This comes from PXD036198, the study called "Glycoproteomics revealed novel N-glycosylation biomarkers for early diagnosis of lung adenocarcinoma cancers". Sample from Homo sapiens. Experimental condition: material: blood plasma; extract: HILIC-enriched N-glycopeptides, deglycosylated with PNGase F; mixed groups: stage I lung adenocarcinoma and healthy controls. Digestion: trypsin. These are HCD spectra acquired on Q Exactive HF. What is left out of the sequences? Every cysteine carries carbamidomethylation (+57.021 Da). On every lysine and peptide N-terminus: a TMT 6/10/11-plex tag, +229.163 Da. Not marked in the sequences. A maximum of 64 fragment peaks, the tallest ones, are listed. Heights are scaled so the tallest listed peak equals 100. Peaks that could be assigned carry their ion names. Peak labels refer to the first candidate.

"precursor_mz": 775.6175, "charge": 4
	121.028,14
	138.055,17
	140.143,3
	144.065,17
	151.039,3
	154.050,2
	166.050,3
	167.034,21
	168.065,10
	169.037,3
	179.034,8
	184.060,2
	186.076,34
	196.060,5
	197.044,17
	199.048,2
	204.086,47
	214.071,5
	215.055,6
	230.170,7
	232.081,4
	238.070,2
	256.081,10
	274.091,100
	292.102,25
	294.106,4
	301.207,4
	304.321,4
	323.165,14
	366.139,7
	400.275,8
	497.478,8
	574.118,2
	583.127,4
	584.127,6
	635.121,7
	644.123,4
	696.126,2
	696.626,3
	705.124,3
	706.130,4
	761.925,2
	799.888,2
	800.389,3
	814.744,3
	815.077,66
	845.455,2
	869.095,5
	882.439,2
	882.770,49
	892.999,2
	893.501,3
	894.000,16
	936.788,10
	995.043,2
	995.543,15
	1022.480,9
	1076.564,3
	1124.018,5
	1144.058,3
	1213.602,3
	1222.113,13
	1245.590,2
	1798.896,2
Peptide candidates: unassigned
Observed mass: 3098.441 Da